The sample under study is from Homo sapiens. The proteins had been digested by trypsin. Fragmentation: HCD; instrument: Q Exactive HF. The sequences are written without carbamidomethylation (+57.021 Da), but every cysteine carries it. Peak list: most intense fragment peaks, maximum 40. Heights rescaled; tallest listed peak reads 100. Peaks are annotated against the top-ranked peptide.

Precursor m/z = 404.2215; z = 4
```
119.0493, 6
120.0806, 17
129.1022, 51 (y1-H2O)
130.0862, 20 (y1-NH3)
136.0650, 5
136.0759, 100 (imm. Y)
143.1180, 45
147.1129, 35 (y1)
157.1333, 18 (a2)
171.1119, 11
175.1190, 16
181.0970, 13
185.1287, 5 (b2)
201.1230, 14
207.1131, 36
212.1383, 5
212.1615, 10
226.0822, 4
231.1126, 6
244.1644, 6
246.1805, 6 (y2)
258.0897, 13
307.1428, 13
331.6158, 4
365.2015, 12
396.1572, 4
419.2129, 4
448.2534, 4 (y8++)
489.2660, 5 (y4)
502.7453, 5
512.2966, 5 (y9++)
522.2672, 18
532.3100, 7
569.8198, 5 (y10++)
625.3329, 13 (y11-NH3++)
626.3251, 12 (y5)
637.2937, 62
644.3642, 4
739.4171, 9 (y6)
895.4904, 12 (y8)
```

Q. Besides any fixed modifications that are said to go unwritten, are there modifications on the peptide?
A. None to report.

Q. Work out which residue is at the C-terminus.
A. Lysine (K).

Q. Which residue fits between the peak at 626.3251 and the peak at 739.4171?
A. Measured gap 113.0920 versus residue mass 113.0841: a match to leucine or isoleucine (L/I).

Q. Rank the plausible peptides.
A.
#1 LAYQDKGVLHNEVK (99%)

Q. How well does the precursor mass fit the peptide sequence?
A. Against the calculated m/z of 404.2216, the error is -0.3 ppm.

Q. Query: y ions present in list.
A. y1, y2, y4, y5, y6, y8, y9 and y10.